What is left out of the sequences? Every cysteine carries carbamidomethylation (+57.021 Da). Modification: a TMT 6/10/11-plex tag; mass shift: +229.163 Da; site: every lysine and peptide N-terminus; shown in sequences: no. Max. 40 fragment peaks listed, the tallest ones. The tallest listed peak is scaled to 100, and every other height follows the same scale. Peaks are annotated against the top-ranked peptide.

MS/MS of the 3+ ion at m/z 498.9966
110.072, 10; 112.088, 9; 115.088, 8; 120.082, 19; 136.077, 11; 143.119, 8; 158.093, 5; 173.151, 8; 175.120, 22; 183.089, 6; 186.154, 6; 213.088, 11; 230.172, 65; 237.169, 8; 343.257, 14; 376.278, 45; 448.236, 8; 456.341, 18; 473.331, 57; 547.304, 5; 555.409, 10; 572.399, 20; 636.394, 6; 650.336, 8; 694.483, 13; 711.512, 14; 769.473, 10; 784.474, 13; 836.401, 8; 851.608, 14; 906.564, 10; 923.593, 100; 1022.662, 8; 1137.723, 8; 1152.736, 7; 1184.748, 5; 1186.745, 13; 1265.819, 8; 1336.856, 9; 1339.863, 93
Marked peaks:
- 376.278: y1+
- 473.331: y2+
- 237.169: y2++
- 572.399: y3+
- 784.474: y5+
- 1152.736: y8+
- 343.257: b1+
- 456.341: b2+
- 555.409: b3+
- 711.512: b4+
- 923.593: b6+
- 1022.662: b7+
- 694.483: b4-NH3+
- 906.564: b6-NH3+
- 213.088: PD internal
- 112.088: immonium R-NH3
- 230.172: whole tag
Shortlist:
1) LLVRPDVPK (99%)
Modified residues: only the fixed ones; Chemical formula: C64[13C]8H125N15[15N]2O16; Error: -1.3 ppm; Protein match: ATPase (H16_A2322, Q0K9A3)

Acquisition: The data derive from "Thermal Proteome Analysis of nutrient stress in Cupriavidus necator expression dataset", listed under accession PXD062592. In terms of species, the sample is from Cupriavidus necator H16. Conditions of this sample: strain: H16; material: cells. Proteolysis was carried out with trypsin. The measurements were made on Q Exactive. The software merged each recognised isotope cluster into one peak at charge 1.